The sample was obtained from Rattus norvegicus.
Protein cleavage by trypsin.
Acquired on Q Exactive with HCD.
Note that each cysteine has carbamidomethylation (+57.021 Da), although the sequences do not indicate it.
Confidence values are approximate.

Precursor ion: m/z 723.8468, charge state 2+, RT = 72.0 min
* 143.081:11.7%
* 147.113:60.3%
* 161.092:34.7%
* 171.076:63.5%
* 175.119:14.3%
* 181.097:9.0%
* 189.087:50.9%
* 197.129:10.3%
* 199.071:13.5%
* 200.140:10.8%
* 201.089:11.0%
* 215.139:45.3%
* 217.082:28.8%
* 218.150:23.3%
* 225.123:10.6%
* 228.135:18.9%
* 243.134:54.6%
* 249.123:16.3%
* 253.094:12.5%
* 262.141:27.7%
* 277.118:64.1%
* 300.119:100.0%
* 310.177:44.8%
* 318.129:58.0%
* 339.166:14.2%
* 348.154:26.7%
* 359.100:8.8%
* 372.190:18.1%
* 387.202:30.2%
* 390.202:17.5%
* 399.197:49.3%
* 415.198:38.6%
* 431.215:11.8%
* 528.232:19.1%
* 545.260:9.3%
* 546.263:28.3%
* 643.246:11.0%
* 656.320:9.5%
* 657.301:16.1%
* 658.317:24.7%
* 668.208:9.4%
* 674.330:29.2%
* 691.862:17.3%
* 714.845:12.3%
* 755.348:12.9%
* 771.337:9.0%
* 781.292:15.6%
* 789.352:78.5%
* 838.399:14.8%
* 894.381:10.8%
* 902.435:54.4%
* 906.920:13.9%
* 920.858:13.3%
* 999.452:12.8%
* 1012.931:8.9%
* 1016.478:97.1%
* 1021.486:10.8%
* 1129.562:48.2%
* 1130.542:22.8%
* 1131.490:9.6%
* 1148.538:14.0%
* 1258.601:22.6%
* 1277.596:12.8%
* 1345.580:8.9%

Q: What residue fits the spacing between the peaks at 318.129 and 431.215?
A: A difference of 113.086 is observed; it matches leucine or isoleucine (L/I), residue mass 113.084.

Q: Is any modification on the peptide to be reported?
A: Modifications to report: none.

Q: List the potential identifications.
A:
1. TSELNLDQFHDK [secure]

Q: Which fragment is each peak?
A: 147.113 -> y1, 161.092 -> a2, 171.076 -> b2-H2O, 189.087 -> b2, 199.071 -> int. SE-H2O, 200.140 -> int. LN-CO, 215.139 -> int. EL-CO, 217.082 -> int. SE, 225.123 -> int. EL-H2O, 228.135 -> int. LN, 243.134 -> int. EL, 253.094 -> int. HD, 262.141 -> y2, 300.119 -> b3-H2O, 318.129 -> b3, 399.197 -> y3, 431.215 -> b4, 528.232 -> b5-NH3, 545.260 -> b5, 546.263 -> y4, 656.320 -> y5-H2O, 657.301 -> y5-NH3, 674.330 -> y5, 714.845 -> p-H2O++, 755.348 -> b7-H2O, 771.337 -> y6-H2O, 789.352 -> y6, 902.435 -> y7, 999.452 -> y8-NH3, 1016.478 -> y8, 1129.562 -> y9, 1258.601 -> y10